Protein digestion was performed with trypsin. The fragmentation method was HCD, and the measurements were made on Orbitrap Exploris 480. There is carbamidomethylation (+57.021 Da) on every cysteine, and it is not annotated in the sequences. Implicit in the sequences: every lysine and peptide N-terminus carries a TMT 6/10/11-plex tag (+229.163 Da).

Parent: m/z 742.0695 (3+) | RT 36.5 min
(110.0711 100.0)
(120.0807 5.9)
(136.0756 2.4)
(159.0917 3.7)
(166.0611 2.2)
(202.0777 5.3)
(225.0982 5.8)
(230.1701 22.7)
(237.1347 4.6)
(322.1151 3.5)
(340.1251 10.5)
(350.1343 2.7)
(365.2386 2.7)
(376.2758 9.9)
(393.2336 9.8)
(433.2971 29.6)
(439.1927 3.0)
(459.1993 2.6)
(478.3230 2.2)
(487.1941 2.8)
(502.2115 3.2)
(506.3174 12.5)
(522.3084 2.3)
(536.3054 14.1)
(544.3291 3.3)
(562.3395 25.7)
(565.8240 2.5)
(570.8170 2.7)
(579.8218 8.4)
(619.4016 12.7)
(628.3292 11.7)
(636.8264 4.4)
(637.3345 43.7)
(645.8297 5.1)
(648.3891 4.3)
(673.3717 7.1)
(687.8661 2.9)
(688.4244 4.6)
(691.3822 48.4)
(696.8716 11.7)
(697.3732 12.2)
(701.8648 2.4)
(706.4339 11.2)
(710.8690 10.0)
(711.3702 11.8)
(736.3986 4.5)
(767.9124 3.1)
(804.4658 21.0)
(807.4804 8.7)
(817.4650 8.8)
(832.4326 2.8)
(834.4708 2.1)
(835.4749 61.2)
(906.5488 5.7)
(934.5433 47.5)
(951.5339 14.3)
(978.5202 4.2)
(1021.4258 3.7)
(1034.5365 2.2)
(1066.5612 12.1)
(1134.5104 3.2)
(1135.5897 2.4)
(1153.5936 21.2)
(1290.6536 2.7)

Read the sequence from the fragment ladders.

Precursor m/z 742.0695 at 3+ works out to 2223.187 Da neutral mass.

y series, C-terminal end first, starting from the mass of water plus a proton (19.018):
y1 376.2758: +357.2580 = K(+229.16)
y2 433.2971: +57.0213 = G
y3 562.3395: +129.0424 = E
y4 691.3822: +129.0427 = E
y5 804.4658: +113.0836 = L/I
y6 951.5339: +147.0681 = F
y7 1066.5612: +115.0273 = D
y8 1153.5936: +87.0324 = S
y9 1290.6536: +137.0600 = H
Spacing between the final y ion and MH+: 933.54 = an open gap

b ladder from the N-terminus, baseline proton = 1.007:
b1 393.2336: +392.2263 = Y with the terminal +229.16
b2 506.3174: +113.0838 = L/I
b3 619.4016: +113.0842 = L/I
b4 706.4339: +87.0323 = S
b5 835.4749: +129.0410 = E
b6 934.5433: +99.0684 = V

The match is the peptide YILSEVHSDFIEEGK. Its calculated mass is 2223.183 Da. The masses do not tell L from I, so that choice is not read from the ladders.

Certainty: 99%
Peak assignments: 110.07: imm. H; 835.47: b5; 691.38: y4; 934.54: b6; 637.33: b9++; 433.30: y2; 562.34: y3; 230.17: tag ion; 1153.59: y8; 804.47: y5; 951.53: y6; 536.31: b7++; 619.40: b3; 506.32: b2; 1066.56: y7; 711.37: b10++ isotope; 628.33: b9-H2O++; 706.43: b4; 340.13: int(HSD); 710.87: b10++; 376.28: y1; 393.23: b1; 817.47: b5-H2O; 807.48: a5; 579.82: b8++; 673.37: y4-H2O; 120.08: imm. F; 225.10: int(HS); 906.55: a6; 645.83: y9++; 688.42: b4-H2O; 237.13: int(VH); 736.40: p-NH3+++; 636.83: y9-H2O++; 322.12: int(HSD-H2O); 544.33: y3-H2O; 439.19: int(VHSD); 487.19: int(HSDF); 570.82: b8-H2O++; 350.13: int(SDF); 365.24: a1; 1290.65: y9; 136.08: imm. Y; 1135.59: y8-H2O; 701.86: b10-H2O++; 478.32: a2